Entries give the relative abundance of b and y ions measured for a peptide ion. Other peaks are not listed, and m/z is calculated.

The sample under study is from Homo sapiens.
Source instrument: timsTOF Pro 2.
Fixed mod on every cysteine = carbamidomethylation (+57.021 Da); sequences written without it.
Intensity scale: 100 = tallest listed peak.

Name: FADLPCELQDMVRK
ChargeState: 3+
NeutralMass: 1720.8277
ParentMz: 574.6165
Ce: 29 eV
mass_to_charge: [1189.519,1178.566,1018.535,889.492,833.350,788.368,787.887,776.408,752.368,694.855,648.350,638.313,589.786,533.323,447.224,445.250,402.282,334.140,303.214]
intensity: [55.18,39.60,61.67,81.15,45.46,41.55,56.49,77.29,100.00,74.02,40.92,77.93,54.54,44.80,63.62,50.00,96.09,92.19,64.94]
assignment: ["b(10)+","y(9)+","y(8)+","y(7)+","b(7)+","b(13)++","y(13)++","y(6)+","y(12)++","y(11)++","y(5)+","y(10)++","y(9)++","y(4)+","b(4)+","y(7)++","y(3)+","b(3)+","y(2)+"]

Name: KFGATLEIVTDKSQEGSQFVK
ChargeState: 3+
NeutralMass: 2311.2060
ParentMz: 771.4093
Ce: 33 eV
mass_to_charge: [1175.631,1092.563,1083.557,1060.604,1019.029,1009.495,954.999,922.463,860.488,852.944,847.933,794.404,759.912,747.404,665.362,652.366,626.812,618.361,608.340,569.299,530.805,505.277,393.250]
intensity: [38.75,45.02,51.32,4.71,100.00,28.27,35.08,28.78,33.50,10.99,60.21,43.46,39.26,29.32,37.18,52.34,6.81,23.03,41.36,52.34,53.91,53.42,19.90]
assignment: ["b(11)+","y(20)++","b(20)++","b(10)+","y(19)++","y(9)+","y(17)++","y(8)+","b(8)+","b(16)++","y(15)++","y(7)+","b(14)++","b(7)+","y(6)+","b(12)++","y(11)++","b(6)+","y(5)+","y(10)++","b(10)++","b(5)+","y(3)+"]

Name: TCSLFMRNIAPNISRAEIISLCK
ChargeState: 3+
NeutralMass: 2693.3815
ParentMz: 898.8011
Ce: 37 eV
mass_to_charge: [1274.645,1138.088,1094.572,1038.030,1010.455,981.488,899.996,881.448,750.914,507.260,462.202]
intensity: [54.59,61.33,50.29,49.07,41.11,69.92,31.91,100.00,77.29,38.04,20.25]
assignment: ["b(22)++","b(20)++","b(19)++","b(18)++","b(8)+","b(17)++","y(16)++","b(15)++","y(13)++","y(4)+","b(4)+"]

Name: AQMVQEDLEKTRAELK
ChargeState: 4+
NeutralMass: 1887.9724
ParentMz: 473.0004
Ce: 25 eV
mass_to_charge: [1331.717,1202.674,1172.562,1087.647,974.563,845.520,802.340,779.925,730.391,717.425,666.362,601.841,558.270,544.327,487.785,460.277,430.212,423.264,389.239,359.216,331.143,260.197,200.103]
intensity: [2.87,4.96,7.31,2.61,7.57,24.02,13.32,41.50,100.00,13.45,71.78,56.40,11.62,20.10,15.66,10.31,13.71,16.58,10.44,34.08,8.09,18.02,11.10]
assignment: ["y(11)+","y(10)+","b(10)+","y(9)+","y(8)+","y(7)+","b(7)+","y(13)++","y(12)++","y(6)+","y(11)++","y(10)++","b(5)+","y(9)++","y(8)++","y(4)+","b(4)+","y(7)++","y(3)+","y(6)++","b(3)+","y(2)+","b(2)+"]

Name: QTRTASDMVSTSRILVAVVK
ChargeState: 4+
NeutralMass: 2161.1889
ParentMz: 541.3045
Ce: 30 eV
mass_to_charge: [990.467,909.481,891.399,838.474,802.956,760.358,759.440,636.406,586.872,543.356,416.287]
intensity: [28.86,40.87,44.70,11.06,82.71,55.76,47.12,39.43,100.00,26.44,37.50]
assignment: ["b(9)+","b(17)++","b(8)+","y(16)++","y(15)++","b(7)+","y(14)++","y(12)++","y(11)++","y(10)++","y(4)+"]

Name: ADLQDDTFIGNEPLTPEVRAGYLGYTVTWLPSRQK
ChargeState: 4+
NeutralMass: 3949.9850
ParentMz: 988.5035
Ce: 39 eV
mass_to_charge: [1319.575,1190.532,1076.490,1019.468,1015.568,914.521,906.384,759.316,658.268,615.357,608.346,543.241,508.288,428.214]
intensity: [78.03,69.48,70.21,100.00,46.80,23.40,56.01,91.50,72.36,66.65,50.34,84.38,85.84,94.34]
assignment: ["b(12)+","b(11)+","b(10)+","b(9)+","y(8)+","y(7)+","b(8)+","b(7)+","b(6)+","y(5)+","y(10)++","b(5)+","y(8)++","b(4)+"]